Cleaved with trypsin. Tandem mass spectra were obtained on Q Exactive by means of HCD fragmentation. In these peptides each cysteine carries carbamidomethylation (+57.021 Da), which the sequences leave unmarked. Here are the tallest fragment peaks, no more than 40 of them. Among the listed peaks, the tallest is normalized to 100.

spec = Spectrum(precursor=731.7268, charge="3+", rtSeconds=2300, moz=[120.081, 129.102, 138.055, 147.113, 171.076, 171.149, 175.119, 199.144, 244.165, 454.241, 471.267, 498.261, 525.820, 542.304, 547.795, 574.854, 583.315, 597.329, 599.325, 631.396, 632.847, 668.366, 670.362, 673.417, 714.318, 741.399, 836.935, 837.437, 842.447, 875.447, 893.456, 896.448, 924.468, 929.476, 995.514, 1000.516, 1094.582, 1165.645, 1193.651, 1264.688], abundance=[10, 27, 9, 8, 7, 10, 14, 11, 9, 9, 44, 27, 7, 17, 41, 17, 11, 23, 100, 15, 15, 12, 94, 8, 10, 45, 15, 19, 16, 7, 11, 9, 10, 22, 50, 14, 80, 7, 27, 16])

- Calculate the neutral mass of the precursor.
  From (m/z − 1.00728) × 3 we get 2192.159 Da.

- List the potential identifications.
  1. VVEGPREVEVVASTAAGAPAQR (0.98)

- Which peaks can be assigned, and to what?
  175.12 y1, 471.27 y4, 542.30 y5, 599.33 y6, 670.36 y7, 741.40 y8, 842.45 y9, 929.48 y10, 1000.52 y11, 199.14 b2, 995.51 b9, 498.26 b9 2+, 1094.58 b10, 547.80 b10 2+, 1193.65 b11, 597.33 b11 2+, 1264.69 b12, 632.85 b12 2+, 454.24 y4-NH3, 171.15 a2

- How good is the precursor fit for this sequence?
  Calculation gives m/z 731.7256, hence an error of +1.7 ppm.